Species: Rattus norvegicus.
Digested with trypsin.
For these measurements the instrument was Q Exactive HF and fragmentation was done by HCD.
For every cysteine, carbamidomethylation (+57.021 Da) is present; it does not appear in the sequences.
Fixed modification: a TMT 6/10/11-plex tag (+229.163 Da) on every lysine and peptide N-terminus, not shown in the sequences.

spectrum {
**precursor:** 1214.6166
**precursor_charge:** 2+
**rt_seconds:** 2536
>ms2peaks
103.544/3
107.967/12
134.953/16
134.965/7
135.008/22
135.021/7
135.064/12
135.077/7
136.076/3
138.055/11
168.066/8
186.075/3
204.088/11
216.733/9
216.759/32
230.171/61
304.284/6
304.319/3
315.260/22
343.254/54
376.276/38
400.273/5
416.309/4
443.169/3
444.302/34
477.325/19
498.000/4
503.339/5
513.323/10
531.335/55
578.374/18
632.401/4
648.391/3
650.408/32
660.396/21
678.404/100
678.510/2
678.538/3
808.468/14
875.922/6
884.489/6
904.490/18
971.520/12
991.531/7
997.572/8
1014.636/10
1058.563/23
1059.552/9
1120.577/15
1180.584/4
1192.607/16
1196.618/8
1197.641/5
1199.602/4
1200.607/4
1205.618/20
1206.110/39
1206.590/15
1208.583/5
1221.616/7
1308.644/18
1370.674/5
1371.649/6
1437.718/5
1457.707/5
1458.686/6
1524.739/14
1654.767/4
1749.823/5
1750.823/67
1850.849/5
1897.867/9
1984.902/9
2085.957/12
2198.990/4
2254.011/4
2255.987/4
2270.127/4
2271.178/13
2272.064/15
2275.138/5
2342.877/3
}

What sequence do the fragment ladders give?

At charge 2+, a precursor m/z of 1214.6166 gives a neutral mass of 2427.219 Da.

The y ions, taken from the C-terminus, build up from water plus a proton (19.018):
y1 376.276: +357.258 = K(+229.16)
y2 477.325: +101.049 = T
y3 578.374: +101.049 = T
y5 808.468: +230.094 = a gap that fits E + T, or M + V (order open)
y6 971.520: +163.052 = Y
y7 1058.563: +87.043 = S
y8 1221.616: +163.053 = Y
y9 1308.644: +87.028 = S
y? 1750.823: +442.179 = a stretch that the mass alone does not identify
y? 2085.957: +335.134 = a stretch that the mass alone does not identify
From the last y ion to the whole peptide (MH+): 342.27 = L/I with the terminal +229.16

With a proton (1.007) as the starting point, the b ladder from the N-terminus reads:
b1 343.254: +342.247 = L/I with the terminal +229.16
b2 444.302: +101.048 = T
b3 531.335: +87.033 = S
b4 678.404: +147.069 = F
b6 904.490: +226.086 = a gap that fits E + P (order open)
b7 991.531: +87.041 = S
b8 1120.577: +129.046 = E
b10 1370.674: +250.097 = a gap that fits S + Y (order open)
b11 1457.707: +87.033 = S
b13 1749.823: +292.116 = a gap that fits E + Y (order open)

The complement of y 808.468 lies 129.06 from b 1749.823: E
The complement of y 578.374 lies 101.04 from b 1749.823: T

These singly charged ions give only part of the sequence: LTSF[226.086 Da]SESYSYETTTK. I and L are not distinguished.

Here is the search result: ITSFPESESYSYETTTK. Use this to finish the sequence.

226.086 = PE (calculated 226.095)
Total: 2427.210 Da calculated, 2427.219 Da from the precursor.

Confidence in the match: near certain
Annotation:
* 136.076 = imm(Y)
* 230.171 = whole tag
* 315.260 = a1
* 343.254 = b1
* 376.276 = y1
* 416.309 = a2
* 444.302 = b2
* 477.325 = y2
* 503.339 = a3
* 513.323 = b3-H2O
* 531.335 = b3
* 578.374 = y3
* 650.408 = a4
* 660.396 = b4-H2O
* 678.404 = b4
* 808.468 = y5
* 875.922 = y13^2
* 904.490 = b6
* 971.520 = y6
* 991.531 = b7
* 1058.563 = y7
* 1120.577 = b8
* 1205.618 = precursor-H2O^2
* 1206.110 = precursor-NH3^2
* 1221.616 = y8
* 1308.644 = y9
* 1370.674 = b10
* 1437.718 = y10
* 1457.707 = b11
* 1524.739 = y11
* 1749.823 = b13
* 1750.823 = y13
* 1850.849 = b14
* 1897.867 = y14
* 1984.902 = y15
* 2085.957 = y16